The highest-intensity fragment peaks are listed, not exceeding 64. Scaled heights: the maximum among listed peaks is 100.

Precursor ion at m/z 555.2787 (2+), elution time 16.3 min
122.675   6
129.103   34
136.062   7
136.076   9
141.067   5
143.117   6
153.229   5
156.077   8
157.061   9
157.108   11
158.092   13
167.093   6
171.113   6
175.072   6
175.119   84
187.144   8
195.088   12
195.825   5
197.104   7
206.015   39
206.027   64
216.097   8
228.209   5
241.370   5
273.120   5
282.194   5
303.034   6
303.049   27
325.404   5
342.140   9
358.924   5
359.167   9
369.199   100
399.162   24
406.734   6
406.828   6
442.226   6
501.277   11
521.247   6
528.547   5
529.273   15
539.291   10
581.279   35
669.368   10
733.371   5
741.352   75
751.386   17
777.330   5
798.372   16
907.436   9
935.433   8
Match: SDRGIPDGHR (99%)
Molecular formula: C44H72N18O16; Theoretical neutral mass: 1108.5374 Da; Mass error: +4.9 ppm; Explained intensity: 59%; Bonds covered: 5 of 9; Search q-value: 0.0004; Measured neutral mass: 1108.543 Da; Termini: one end was not made by the enzyme; Residues the ladder does not order: S1-R3, G4-I5, P6-D7
Matched peaks: 369.199 (y3), 175.119 (y1), 741.352 (b7), 581.279 (y5), 399.162 (b4-NH3), 751.386 (y7), 798.372 (b8), 529.273 (b5), 158.092 (y1-NH3), 195.088 (internal-GH), 157.108 (y1-H2O), 501.277 (a5), 359.167 (b3), 342.140 (b3-NH3), 907.436 (a9), 935.433 (b9), 143.117 (internal-GI-CO), 167.093 (internal-GH-CO), 175.072 (a2), 171.113 (internal-GI), 733.371 (y7-H2O)

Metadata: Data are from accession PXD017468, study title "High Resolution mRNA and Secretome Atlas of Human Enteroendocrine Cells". Organism: Homo sapiens. The digesting enzyme was trypsin. Acquired on Q Exactive HF with HCD.